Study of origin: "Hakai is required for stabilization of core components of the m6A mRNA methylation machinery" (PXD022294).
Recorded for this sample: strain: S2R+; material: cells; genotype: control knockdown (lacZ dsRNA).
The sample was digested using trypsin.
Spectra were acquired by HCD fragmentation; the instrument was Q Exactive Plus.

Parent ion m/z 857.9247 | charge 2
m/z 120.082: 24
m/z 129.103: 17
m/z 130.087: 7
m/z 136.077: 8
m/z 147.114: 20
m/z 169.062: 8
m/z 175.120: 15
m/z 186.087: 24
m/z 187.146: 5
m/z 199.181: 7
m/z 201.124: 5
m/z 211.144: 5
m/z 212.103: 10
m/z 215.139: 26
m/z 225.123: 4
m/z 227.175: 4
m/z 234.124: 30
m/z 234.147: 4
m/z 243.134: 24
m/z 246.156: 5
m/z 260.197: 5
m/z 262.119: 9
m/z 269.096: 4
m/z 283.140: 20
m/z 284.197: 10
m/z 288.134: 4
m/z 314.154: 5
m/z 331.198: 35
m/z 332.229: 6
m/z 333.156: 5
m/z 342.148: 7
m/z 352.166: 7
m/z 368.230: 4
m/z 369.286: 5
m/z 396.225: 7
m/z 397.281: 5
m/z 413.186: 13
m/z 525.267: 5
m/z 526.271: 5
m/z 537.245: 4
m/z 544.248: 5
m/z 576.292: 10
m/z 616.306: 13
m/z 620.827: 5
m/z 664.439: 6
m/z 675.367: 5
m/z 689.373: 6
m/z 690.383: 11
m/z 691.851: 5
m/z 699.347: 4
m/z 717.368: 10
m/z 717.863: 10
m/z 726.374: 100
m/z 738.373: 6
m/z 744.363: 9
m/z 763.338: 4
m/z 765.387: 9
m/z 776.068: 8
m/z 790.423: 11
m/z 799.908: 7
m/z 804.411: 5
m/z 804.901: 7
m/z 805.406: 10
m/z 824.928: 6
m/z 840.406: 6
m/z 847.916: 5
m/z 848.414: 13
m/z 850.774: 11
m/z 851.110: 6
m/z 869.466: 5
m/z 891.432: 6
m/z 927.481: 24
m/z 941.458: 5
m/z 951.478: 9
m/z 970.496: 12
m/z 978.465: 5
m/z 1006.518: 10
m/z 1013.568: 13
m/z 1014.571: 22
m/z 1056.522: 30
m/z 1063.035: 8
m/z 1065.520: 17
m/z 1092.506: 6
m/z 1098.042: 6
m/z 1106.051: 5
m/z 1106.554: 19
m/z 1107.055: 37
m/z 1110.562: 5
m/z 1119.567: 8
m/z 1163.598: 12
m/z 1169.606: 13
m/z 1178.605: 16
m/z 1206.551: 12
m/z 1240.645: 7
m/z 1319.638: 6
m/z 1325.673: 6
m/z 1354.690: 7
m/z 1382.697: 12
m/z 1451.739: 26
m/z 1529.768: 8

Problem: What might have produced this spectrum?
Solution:
* GQFGFLNFEVEDGKK - confident

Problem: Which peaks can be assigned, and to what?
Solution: 147.114 y1 +K, 332.229 y3 +GK, 675.367 y6 +VED, 804.411 y7 +E, 951.478 y8 +F, 1065.520 y9 +N, 1178.605 y10 +L, 1325.673 y11 +F, 1382.697 y12 +G, 691.851 y12++, 1529.768 y13 +F, 765.387 y13++, 186.087 b2 +GQ, 333.156 b3 +F, 537.245 b5 +GF, 129.103 y1-H2O, 130.087 y1-NH3, 169.062 b2-NH3, 120.082 Imm-F
Another precursor seems to contribute: ILGLLNNSFGAPNTER [z=2] - 175.120 y1, 227.175 b2, 284.197 b3, 397.281 b4, 616.306 y5, 744.363 y7, 891.432 y8, 978.465 y9, 1092.506 y10, 1206.551 y11, 1319.638 y12